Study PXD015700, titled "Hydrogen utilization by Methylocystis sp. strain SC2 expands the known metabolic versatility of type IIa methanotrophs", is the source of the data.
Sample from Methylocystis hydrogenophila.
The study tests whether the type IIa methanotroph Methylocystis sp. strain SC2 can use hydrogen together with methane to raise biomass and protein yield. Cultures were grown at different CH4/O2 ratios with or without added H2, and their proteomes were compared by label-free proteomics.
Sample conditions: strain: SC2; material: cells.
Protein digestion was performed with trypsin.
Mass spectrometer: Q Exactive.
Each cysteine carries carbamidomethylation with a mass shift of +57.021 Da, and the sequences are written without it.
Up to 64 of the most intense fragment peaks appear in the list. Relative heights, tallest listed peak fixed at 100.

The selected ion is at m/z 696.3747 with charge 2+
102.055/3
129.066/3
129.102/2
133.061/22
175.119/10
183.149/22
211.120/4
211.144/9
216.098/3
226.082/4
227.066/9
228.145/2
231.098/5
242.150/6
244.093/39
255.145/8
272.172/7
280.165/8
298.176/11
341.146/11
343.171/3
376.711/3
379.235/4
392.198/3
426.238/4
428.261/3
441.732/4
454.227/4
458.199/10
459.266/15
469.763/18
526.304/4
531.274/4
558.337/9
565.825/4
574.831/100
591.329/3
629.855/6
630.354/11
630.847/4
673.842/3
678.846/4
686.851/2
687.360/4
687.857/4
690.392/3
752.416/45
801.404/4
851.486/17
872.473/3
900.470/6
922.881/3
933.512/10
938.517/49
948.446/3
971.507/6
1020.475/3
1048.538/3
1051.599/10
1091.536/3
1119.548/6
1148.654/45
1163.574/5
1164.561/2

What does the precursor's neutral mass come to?
First m/z − 1.00728, then × 2: 1390.735 Da.

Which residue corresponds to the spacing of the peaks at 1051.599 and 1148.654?
With a residue mass of 97.053, proline (P) matches the gap of 97.055.

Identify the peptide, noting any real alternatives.
DQPISVGHVGGAVR [99%]

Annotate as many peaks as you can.
- int(GA), 129.07
- y1+, 175.12
- int(PI-CO), 183.15
- int(PI), 211.14
- a2+, 216.10
- b2-H2O+, 226.08
- b2-NH3+, 227.07
- b2+, 244.09
- int(PIS-H2O), 280.17
- int(PIS), 298.18
- b3+, 341.15
- y8++, 376.71
- a4+, 426.24
- b4+, 454.23
- y5+, 459.27
- y10++, 469.76
- y11++, 526.30
- y6+, 558.34
- y12-H2O++, 565.83
- y12++, 574.83
- int(PISVGH), 591.33
- y13-H2O++, 629.86
- y13-NH3++, 630.35
- parent-H2O++, 687.36
- parent-NH3++, 687.86
- y8+, 752.42
- y9+, 851.49
- y10+, 938.52
- y11+, 1051.60
- y12+, 1148.65

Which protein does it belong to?
Dihydrolipoamide acetyltransferase component of pyruvate dehydrogenase complex (EHO51_11150, A0A3G8M813, Methylocystis rosea), residues 98 to 111.

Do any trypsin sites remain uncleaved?
No, none.